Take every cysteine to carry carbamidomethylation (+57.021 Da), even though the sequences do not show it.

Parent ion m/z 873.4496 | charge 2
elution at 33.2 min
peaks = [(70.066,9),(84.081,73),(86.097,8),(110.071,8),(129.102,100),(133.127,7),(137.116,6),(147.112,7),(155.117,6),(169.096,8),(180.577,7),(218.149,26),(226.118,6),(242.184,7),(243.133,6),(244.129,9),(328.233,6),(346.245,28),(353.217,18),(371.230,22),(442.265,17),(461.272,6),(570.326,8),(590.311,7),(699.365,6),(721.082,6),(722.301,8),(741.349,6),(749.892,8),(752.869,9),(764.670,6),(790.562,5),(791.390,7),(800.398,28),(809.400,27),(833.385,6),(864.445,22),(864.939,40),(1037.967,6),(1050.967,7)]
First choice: KLEAQETLNEEDKAK
Confidence: 99%
Elemental formula: C73H124N20O29; Calculated monoisotopic mass: 1744.8843 Da; Mass error: +0.2 ppm; From protein: Bromodomain adjacent to zinc finger domain protein 2A (BAZ2A, Q9UIF9); Position in protein: 695-709; Species: Homo sapiens; Neutral mass: 1744.885 Da
Peak identities:
m/z 147.112: y1
m/z 218.149: y2
m/z 346.245: y3
m/z 461.272: y4
m/z 590.311: y5
m/z 833.385: y7
m/z 752.869: y13 2+
m/z 809.400: y14 2+
m/z 242.184: b2
m/z 371.230: b3
m/z 442.265: b4
m/z 570.326: b5
m/z 699.365: b6
m/z 800.398: b14 2+
m/z 129.102: y1-H2O
m/z 328.233: y3-H2O
m/z 353.217: b3-H2O
m/z 791.390: b14-H2O 2+
m/z 864.445: precursor-H2O 2+
m/z 864.939: precursor-NH3 2+
m/z 243.133: internal-LE
m/z 244.129: internal-DK
m/z 84.081: imm K-NH3
m/z 86.097: imm L/I

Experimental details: Species sampled: Homo sapiens. The sample: strain: U2OS; material: cells; extract: nuclear fraction; method: SILAC labelling, Q Exactive. Digestion enzyme: trypsin. Fragmentation used: HCD.